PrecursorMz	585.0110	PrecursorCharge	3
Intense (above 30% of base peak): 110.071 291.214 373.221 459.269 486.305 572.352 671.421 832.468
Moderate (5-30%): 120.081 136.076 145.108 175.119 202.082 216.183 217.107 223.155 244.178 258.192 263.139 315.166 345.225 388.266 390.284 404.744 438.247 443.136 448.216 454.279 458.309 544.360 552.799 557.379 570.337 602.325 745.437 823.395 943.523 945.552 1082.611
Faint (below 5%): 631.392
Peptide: [+144.1021]-ISNIVHISNLVRPF (0.99)
Molecular formula: C78[13C]3H133N22[15N]O20
Monoisotopic mass: 1752.0168 Da
Mass error: -3.2 ppm
Matched intensity: 57%
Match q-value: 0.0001
From protein: Apoptotic chromatin condensation inducer in the nucleus (Acin1, Q9JIX8)
Cleavage: one end was not made by the enzyme
Order not shown by the fragments: L10-R12, P13-F14
Assigned peaks:
ion	m/z
imm(H)	110.071
imm(F)	120.081
tag ion	145.108
SN internal	202.082
b1+	258.192
y2+	263.139
SNI internal	315.166
b2+	345.225
y6++	373.221
b6++	404.744
b3+	459.269
a4+	544.360
b4+	572.352
y5+	631.392
b5+	671.421
y6+	745.437
y7+	832.468
y8+	945.552
y9+	1082.611

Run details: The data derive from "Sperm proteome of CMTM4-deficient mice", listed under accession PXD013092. The sample originates from Mus musculus. Enzymatic digestion was performed using trypsin. The spectra were recorded on Q Exactive.